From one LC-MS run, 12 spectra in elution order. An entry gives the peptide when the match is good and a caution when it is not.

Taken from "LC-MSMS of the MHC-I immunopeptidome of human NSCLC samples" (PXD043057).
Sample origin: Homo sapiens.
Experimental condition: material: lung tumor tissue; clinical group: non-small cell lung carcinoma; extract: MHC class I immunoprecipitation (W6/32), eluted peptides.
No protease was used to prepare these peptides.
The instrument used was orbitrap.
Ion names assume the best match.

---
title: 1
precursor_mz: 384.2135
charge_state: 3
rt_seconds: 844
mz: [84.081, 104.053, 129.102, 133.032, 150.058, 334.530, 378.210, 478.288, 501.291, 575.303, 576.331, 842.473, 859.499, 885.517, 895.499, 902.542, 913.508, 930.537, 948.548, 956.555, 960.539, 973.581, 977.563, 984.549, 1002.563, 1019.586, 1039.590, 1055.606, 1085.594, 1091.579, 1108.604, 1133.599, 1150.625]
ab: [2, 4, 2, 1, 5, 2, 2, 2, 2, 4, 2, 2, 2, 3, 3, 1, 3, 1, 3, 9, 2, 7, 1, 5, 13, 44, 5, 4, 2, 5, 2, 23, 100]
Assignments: y1 (150.058); y5 (576.331); b4 (575.303); b6 (859.499); b7 (930.537); b8++ (501.291); b6-NH3 (842.473); b7-NH3 (913.508); b8-NH3 (984.549); a7 (902.542); p-H2O+++ (378.210); p (1150.625); imm. K-NH3 (84.081); imm. M (104.053)
Proposed sequence: RRFDRKAAM [90%]
Residues whose order the peaks leave open: R1-D4, R5-K6

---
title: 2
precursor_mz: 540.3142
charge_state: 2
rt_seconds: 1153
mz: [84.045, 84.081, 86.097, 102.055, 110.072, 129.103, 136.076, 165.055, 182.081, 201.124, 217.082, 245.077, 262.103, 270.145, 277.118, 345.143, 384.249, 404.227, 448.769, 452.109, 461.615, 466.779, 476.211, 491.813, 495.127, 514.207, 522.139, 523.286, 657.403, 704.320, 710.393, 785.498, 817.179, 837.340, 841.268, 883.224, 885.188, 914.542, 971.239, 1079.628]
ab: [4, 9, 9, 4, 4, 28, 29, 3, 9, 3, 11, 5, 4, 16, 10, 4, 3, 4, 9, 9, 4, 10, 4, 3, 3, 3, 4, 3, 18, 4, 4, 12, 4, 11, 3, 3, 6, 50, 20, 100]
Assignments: b6 (657.403); b7 (785.498); b8 (914.542); y2-H2O (277.118); b7-H2O++ (384.249); b8-H2O++ (448.769); p (1079.628); imm. E-H2O (84.045); imm. K-NH3 (84.081); imm. E (102.055)
Proposed sequence: TRATVKKEF [85%]
Protein: Twinfilin-2 (TWF2, Q6IBS0) | Residues whose order the peaks leave open: T1-K6

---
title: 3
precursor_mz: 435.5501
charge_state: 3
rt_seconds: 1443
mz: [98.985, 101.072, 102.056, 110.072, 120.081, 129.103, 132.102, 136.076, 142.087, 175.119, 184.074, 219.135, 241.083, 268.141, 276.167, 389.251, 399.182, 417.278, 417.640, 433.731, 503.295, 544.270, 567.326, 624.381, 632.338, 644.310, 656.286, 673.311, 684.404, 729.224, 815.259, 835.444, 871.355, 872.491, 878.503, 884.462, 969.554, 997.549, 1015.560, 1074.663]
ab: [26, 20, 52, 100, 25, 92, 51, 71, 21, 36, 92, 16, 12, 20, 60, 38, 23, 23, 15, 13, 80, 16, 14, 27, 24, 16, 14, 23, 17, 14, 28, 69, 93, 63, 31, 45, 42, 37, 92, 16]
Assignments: y1 (175.119); y2 (276.167); y3 (389.251); y4 (503.295); y5 (632.338); b4 (544.270); b5 (673.311); b2-NH3 (268.141); b3-NH3 (399.182); b5-NH3 (656.286); a1 (101.072); imm. E (102.056)
Proposed sequence: QRMQEENITR [99%]
Protein: DNA-directed RNA polymerases I, II, and III subunit RPABC1 (POLR2E, P19388) | Residues whose order the peaks leave open: Q1-Q4

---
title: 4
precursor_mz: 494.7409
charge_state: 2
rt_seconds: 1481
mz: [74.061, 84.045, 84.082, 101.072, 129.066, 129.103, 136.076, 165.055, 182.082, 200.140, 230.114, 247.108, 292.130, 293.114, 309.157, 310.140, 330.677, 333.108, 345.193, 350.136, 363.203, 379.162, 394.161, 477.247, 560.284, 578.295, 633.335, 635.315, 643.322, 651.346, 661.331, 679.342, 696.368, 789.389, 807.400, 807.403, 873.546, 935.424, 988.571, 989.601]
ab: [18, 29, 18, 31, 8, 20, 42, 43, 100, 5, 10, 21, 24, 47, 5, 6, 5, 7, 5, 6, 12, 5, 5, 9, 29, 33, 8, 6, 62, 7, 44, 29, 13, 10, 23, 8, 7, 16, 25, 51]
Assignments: y1 (182.082); b4 (477.247); b5 (578.295); b8 (807.400); b5-H2O (560.284); b8-H2O (789.389); SAA internal (230.114); imm. T (74.061); imm. Q-NH3 (84.045); imm. K-NH3 (84.082); imm. Q (101.072); imm. Y (136.076)
Proposed sequence: KQYGTSAAY [90%]
Protein: Solute carrier organic anion transporter family member 2A1 (SLCO2A1, Q92959) | Residues whose order the peaks leave open: K1-G4, S6-A8

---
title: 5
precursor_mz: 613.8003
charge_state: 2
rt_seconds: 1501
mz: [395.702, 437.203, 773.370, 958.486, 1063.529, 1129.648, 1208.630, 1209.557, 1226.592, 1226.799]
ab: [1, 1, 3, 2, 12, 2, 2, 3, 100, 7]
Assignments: y4 (437.203); b6++ (395.702); b8 (958.486); b6-NH3 (773.370); p (1226.592)
Proposed sequence: RRYGEQPASY [60%]

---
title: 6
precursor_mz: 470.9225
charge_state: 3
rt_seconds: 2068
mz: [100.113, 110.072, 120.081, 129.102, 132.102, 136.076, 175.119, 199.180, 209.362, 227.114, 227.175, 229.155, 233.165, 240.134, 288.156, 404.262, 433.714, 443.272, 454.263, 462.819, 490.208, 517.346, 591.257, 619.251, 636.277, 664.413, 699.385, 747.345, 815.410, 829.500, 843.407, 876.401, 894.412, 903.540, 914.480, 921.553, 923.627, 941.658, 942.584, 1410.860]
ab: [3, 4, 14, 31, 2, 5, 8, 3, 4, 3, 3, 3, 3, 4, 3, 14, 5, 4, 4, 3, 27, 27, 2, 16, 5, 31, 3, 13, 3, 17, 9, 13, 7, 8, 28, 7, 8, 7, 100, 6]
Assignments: y1 (175.119); y3 (404.262); y4 (517.346); y5 (664.413); y7 (921.553); b4 (490.208); b5 (619.251); b6 (747.345); b7 (894.412); y7-H2O (903.540); b2-NH3 (227.114); b7-H2O (876.401); a5 (591.257); imm. F (120.081)
Proposed sequence: SRMDEKFLTKR [99%]
Protein: Centrosome-associated protein 350 (CEP350, Q5VT06) | Residues whose order the peaks leave open: S1-D4, T9-K10

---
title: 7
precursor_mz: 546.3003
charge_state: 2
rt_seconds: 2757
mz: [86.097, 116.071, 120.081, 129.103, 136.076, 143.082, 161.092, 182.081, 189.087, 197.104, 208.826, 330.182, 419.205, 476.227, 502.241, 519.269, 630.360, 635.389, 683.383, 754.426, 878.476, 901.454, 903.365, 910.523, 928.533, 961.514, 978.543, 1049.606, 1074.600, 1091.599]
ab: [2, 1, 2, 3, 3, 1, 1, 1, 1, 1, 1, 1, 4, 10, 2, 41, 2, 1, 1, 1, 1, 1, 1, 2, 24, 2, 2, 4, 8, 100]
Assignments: y1 (182.081); y5 (635.389); y7 (878.476); b6 (683.383); b7 (754.426); b8 (910.523); b2-NH3 (197.104); p (1091.599); imm. L/I (86.097); imm. Y (136.076)
Proposed sequence: GRNELIARY [90%]
Residues whose order the peaks leave open: G1-R2, N3-E4

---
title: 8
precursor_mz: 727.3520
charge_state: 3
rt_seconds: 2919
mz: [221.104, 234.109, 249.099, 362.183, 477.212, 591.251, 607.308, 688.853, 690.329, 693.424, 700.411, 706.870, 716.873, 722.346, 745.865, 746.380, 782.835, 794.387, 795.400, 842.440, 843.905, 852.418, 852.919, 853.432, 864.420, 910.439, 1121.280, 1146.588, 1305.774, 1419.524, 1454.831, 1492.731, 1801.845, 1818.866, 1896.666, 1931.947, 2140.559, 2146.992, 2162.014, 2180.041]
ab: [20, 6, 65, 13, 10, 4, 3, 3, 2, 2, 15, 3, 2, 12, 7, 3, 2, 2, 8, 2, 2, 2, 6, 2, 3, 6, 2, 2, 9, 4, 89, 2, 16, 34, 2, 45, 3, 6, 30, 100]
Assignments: y2 (234.109); y6 (607.308); y8 (864.420); y11 (1146.588); y14++ (745.865); y15++ (795.400); y16++ (852.418); y17 (1818.866); y18 (1931.947); b2 (249.099); b3 (362.183); b4 (477.212); b5 (591.251); b6 (690.329); y16-NH3++ (843.905); y17-NH3 (1801.845); a2 (221.104); p (2180.041)
Proposed sequence: (pyro)-QHLDNVDQTGPKAWKGSTTN [90%]
Protein: Ribosomal RNA-processing protein 8 (RRP8, O43159) | Residues whose order the peaks leave open: Q1-H2, D7-T9, G10-K12, A13-W14, K15-T18, T19-N20

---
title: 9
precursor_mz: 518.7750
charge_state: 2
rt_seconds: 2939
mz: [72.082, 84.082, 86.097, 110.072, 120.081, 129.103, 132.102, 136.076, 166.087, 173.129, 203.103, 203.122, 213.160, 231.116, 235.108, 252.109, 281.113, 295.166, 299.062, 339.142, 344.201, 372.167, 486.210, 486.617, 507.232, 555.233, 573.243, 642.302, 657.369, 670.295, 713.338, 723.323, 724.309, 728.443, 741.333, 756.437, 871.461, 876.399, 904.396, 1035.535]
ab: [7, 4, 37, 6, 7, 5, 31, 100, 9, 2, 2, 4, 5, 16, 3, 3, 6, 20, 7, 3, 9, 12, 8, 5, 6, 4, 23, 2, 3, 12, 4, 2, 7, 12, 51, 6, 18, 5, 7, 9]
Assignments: y1 (166.087); y2 (281.113); b6 (657.369); b7 (756.437); b8 (871.461); a7 (728.443); imm. V (72.082); imm. K-NH3 (84.082); imm. L/I (86.097); imm. F (120.081)
Proposed sequence: KRLDGSVDF [90%]
Protein: Fibrinogen gamma chain (FGG, P02679) | Residues whose order the peaks leave open: K1-S6
Apparently also in the isolation window: AYHNSPAYL [z=2] - y1 (132.102); b2 (235.108); y2 (295.166); b3 (372.167); b4 (486.210); b5 (573.243); b6 (670.295); b7 (741.333); b8 (904.396)

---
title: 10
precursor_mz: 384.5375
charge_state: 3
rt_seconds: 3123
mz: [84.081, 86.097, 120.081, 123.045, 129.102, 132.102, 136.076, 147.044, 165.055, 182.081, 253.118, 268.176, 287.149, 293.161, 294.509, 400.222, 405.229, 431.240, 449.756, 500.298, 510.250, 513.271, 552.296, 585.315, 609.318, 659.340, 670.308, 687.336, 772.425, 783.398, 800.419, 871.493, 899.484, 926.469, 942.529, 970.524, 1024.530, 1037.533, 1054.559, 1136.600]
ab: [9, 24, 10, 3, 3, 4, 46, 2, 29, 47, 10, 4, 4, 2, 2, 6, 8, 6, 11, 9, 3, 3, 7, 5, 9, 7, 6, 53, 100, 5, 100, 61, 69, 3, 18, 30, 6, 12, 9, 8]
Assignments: y1 (182.081); y2 (253.118); b4++ (287.149); b5 (687.336); b6 (800.419); b7 (899.484); b8 (970.524); b5-NH3 (670.308); b6-NH3 (783.398); a5 (659.340); a6 (772.425); a7 (871.493); a8 (942.529); imm. L/I (86.097); imm. Y (136.076)
Proposed sequence: RRMENLVAY [99%]
Residues whose order the peaks leave open: R1-E4

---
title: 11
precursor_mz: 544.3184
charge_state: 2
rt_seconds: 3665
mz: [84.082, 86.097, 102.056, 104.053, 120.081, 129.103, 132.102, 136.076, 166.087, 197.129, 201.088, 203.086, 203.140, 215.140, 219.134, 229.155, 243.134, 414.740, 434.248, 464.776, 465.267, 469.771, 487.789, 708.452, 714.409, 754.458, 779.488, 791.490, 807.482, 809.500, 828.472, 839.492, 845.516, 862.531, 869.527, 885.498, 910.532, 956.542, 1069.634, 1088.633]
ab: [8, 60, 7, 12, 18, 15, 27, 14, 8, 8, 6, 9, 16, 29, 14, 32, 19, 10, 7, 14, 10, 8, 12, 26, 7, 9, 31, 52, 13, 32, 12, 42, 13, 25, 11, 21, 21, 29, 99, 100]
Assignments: y1 (132.102); y2 (203.140); b2 (243.134); b6 (754.458); b7 (885.498); b8 (956.542); y7-NH3 (828.472); y7-NH3++ (414.740); b7-H2O++ (434.248); b8-H2O++ (469.771); a1 (102.056); a2 (215.140); imm. K-NH3 (84.082); imm. L/I (86.097); imm. M (104.053)
Proposed sequence: EIKRNIMAL [95%]
Protein: Oxysterol-binding protein-related protein 8 (OSBPL8, Q9BZF1) | Residues whose order the peaks leave open: E1-I2, K3-I6

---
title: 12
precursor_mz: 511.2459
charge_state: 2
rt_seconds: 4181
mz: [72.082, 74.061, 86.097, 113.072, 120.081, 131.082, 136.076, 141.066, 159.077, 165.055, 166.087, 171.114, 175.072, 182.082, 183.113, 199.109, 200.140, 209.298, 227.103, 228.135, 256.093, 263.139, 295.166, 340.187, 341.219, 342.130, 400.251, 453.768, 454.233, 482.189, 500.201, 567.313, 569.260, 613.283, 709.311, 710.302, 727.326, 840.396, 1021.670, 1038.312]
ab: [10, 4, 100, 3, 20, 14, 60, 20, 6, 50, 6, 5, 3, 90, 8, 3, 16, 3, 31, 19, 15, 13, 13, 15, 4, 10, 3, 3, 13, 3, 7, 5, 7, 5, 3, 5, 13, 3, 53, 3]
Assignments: y1 (182.082); y2 (295.166); b2 (159.077); b5 (500.201); b6 (613.283); b7 (727.326); b2-H2O (141.066); b3-H2O (256.093); b5-H2O (482.189); b7-H2O (709.311); b7-NH3 (710.302); a2 (131.082); PE-CO internal (199.109); LN-CO internal (200.140); PE internal (227.103); LN internal (228.135); PEL internal (340.187); LNL internal (341.219); DPE internal (342.130); PELN internal (454.233); PELNL internal (567.313); imm. T (74.061); imm. L/I (86.097); imm. Y (136.076)
Proposed sequence: GTDPELNLY [99%]
Protein: T-cell surface antigen CD2 (CD2, P06729) | Residues whose order the peaks leave open: G1-T2, D3-E5